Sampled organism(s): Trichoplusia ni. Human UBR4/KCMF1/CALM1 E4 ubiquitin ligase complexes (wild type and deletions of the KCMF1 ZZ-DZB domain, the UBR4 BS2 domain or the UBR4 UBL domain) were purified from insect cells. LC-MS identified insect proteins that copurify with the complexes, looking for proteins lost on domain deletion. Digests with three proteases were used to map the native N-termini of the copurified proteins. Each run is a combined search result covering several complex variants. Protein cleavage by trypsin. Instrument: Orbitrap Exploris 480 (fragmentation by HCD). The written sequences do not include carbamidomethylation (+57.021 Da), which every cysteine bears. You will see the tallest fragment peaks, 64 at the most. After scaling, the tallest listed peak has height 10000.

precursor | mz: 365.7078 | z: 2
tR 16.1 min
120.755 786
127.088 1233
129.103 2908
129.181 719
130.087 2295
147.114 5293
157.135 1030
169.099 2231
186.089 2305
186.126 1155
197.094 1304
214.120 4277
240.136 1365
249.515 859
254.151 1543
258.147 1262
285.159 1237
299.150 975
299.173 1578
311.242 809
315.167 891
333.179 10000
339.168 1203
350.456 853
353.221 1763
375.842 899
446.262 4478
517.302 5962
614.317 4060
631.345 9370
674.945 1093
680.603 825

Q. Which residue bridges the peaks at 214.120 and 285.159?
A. Difference 71.039, in line with alanine (A) (residue mass 71.037).

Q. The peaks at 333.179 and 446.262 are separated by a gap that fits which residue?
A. Here the gap is 113.083, a match for leucine or isoleucine (L/I) with its residue mass of 113.084.

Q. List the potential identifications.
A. VNAIGEK (0.99)

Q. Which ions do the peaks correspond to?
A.
  333.179 y3
  631.345 y6
  517.302 y5
  147.114 y1
  446.262 y4
  214.120 b2
  614.317 y6-NH3
  129.103 y1-H2O
  186.089 NA internal
  130.087 y1-NH3
  299.173 NAI internal
  197.094 b2-NH3
  258.147 y2-H2O
  285.159 b3
  186.126 a2
  315.167 y3-H2O

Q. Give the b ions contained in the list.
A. b2 and b3.

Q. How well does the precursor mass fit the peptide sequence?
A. The computed m/z is 365.7083; the error is therefore -1.4 ppm.

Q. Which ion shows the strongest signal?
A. m/z 333.179 is assigned as y3, that is, the last 3 residues (GEK), charge 1+.

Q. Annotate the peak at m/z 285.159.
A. Peak m/z 285.159 -> b3: the first 3 residues (VNA), charge 1+.